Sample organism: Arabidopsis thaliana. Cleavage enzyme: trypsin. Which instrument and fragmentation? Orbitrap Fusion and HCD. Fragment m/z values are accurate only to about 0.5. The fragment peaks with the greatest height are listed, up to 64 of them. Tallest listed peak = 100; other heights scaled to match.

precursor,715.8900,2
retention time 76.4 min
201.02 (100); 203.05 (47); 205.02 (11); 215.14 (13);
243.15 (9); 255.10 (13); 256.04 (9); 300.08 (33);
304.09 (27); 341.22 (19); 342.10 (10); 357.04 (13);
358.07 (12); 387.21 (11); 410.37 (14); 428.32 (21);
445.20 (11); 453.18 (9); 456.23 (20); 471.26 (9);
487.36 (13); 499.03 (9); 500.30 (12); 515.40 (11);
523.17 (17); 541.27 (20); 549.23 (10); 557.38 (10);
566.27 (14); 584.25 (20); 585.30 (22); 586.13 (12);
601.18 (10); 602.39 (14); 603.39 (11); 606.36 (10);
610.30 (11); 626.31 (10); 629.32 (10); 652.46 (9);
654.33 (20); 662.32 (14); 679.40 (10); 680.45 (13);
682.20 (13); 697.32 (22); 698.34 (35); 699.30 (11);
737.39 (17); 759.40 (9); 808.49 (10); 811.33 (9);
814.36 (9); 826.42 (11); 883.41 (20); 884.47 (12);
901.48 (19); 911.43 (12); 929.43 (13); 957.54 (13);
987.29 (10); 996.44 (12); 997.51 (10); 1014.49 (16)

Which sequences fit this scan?
SLVSSPENSLITAL [0.99]

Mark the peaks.
y2 (203.05); y3 (304.09); y9 (957.54); b2 (201.02); b3 (300.08); b4 (387.21); b8 (814.36); b10 (1014.49); b5-H2O (456.23); b9-H2O (883.41); b10-H2O (996.44); b9-H2O 13C (884.47)

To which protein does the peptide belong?
Uncharacterized aarF domain-containing protein kinase At5g05200, chloroplastic (At5g05200, Q9ASX5), residues 333 to 346 (not unique: other genes encoding it, 2).

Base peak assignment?
m/z 201.02 is due to b2, that is, the first 2 residues (SL), charge 1+.

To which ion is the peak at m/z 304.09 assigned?
The ion y3 accounts for m/z 304.09: the last 3 residues (TAL), charge 1+.